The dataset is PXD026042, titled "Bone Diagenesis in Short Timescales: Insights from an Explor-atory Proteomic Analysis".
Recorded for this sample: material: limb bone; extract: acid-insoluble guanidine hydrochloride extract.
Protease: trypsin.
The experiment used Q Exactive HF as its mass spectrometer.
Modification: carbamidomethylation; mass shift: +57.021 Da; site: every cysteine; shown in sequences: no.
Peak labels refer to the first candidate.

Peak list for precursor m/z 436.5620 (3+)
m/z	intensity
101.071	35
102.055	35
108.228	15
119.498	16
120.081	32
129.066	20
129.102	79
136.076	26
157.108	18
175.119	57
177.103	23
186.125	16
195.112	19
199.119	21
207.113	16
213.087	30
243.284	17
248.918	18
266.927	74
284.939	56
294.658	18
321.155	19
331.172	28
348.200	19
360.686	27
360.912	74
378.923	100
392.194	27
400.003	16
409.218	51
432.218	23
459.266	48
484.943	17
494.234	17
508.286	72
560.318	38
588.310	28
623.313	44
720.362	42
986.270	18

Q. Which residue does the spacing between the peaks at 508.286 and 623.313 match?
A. The gap is 115.027, which matches aspartate (D), residue mass 115.027.

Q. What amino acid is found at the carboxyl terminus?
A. The residue is arginine (R).

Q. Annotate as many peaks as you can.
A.
- y4, 508.286
- y1, 175.119
- y3, 409.218
- b4, 459.266
- y5, 623.313
- y6, 720.362
- imm E, 102.055
- b3, 331.172
- b5, 588.310
- y6++, 360.686
- y3-NH3, 392.194
- imm Y, 136.076
- y2-NH3, 321.155
- b5++, 294.658
- y1-H2O, 157.108

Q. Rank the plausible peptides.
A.
1. RSSKEPDVAYR (very high)

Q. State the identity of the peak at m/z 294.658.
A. The identity of the m/z 294.658 peak is b5++: the first 5 residues (RSSKE), charge 2+.

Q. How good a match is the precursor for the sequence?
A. Theory gives m/z 436.5616; the error is then +0.9 ppm.

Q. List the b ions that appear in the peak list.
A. b3, b4 and b5.

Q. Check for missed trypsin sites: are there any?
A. Missed cleavage count: 2; located after R1 and K4.